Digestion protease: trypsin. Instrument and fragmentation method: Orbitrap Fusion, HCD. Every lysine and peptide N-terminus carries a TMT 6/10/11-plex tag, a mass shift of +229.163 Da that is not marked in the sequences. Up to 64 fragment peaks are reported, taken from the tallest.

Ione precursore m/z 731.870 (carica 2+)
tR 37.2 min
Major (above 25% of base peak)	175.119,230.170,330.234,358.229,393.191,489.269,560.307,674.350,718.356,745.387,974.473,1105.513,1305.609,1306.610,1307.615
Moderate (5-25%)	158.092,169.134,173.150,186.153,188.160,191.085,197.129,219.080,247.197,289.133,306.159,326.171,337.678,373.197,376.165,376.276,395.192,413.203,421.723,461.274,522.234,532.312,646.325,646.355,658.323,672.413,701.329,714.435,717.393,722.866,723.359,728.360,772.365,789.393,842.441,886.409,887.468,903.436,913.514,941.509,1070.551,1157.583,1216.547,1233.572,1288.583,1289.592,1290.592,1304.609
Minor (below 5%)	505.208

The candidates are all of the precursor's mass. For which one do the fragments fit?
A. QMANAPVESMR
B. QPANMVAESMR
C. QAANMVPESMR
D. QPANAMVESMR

A fits best. Matched b and y ion counts: 18 for A, 9 for B, 11 for C and 10 for D.

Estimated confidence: firm
Fragment matches: 158.092 is y1-NH3; 169.134 is internal PV-CO; 175.119 is y1; 191.085 is internal SM-CO; 197.129 is internal PV; 219.080 is internal SM; 230.170 is intact tag; 289.133 is y2-NH3; 306.159 is y2; 326.171 is internal PVE; 330.234 is a1; 358.229 is b1; 376.165 is y3-NH3; 393.191 is y3; 413.203 is internal PVES; 461.274 is a2; 489.269 is b2; 505.208 is y4-NH3; 522.234 is y4; 532.312 is a3; 560.307 is b3; 646.355 is a4; 674.350 is b4; 701.329 is y6-NH3; 717.393 is a5; 718.356 is y6; 722.866 is p-H2O^2; 723.359 is p-NH3^2; 728.360 is b5-NH3; 745.387 is b5; 772.365 is y7-NH3; 789.393 is y7; 842.441 is b6; 886.409 is y8-NH3; 903.436 is y8; 913.514 is a7; 941.509 is b7; 974.473 is y9; 1070.551 is b8; 1105.513 is y10; 1157.583 is b9